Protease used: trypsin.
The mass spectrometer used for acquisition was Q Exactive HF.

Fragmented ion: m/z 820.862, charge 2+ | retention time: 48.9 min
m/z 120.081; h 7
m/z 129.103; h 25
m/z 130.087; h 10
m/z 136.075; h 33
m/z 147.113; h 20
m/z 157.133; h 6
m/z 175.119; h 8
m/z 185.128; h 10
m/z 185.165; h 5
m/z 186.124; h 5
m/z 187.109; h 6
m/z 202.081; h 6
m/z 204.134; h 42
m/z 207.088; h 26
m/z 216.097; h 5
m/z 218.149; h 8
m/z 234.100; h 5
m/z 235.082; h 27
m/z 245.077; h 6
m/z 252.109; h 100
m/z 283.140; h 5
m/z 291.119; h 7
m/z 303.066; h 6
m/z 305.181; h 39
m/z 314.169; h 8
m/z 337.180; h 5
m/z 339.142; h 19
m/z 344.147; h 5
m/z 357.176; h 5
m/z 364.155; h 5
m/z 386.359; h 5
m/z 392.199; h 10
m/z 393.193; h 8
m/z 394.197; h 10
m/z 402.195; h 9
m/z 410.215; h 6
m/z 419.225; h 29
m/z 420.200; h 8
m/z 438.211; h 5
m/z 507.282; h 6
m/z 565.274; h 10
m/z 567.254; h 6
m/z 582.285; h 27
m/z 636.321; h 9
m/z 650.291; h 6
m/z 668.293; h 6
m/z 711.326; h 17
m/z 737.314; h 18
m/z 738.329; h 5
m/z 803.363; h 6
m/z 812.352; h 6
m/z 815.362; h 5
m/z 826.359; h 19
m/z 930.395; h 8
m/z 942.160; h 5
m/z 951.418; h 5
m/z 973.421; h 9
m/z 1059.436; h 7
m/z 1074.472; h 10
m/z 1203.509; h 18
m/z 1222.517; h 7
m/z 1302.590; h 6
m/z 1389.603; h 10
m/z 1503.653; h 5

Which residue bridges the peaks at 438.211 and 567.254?
The spacing of 129.043 matches glutamate (E), whose residue mass is 129.043.

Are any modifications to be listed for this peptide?
No, none.

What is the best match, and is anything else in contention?
HNSVETFDEYNTGK, probability 99%

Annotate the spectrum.
120.08 imm F; 129.10 y1-18; 130.09 y1-17; 136.08 imm Y; 147.11 y1; 186.12 y2-18; 187.11 y2-17; 202.08 NS internal; 204.13 y2; 216.10 NT internal; 234.10 b2-18; 235.08 b2-17; 245.08 DE internal; 252.11 b2; 305.18 y3; 339.14 b3; 364.16 TFD internal; 402.20 y4-17; 410.22 a4; 419.23 y4; 420.20 b4-18; 438.21 b4; 565.27 y5-17; 567.25 b5; 582.29 y5; 650.29 b6-18; 668.29 b6; 711.33 y6; 812.35 parent-17^2+; 815.36 b7; 826.36 y7; 930.40 b8; 973.42 y8; 1059.44 b9; 1074.47 y9; 1203.51 y10; 1222.52 b10; 1302.59 y11; 1389.60 y12; 1503.65 y13

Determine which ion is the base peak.
The signal at m/z 252.109 is annotated b2: the first 2 residues (HN), charge 1+.

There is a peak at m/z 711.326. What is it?
m/z 711.326: y6, the last 6 residues (EYNTGK), charge 1+.

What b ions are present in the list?
b2, b3, b4, b5, b6, b7, b8, b9 and b10.

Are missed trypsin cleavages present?
None.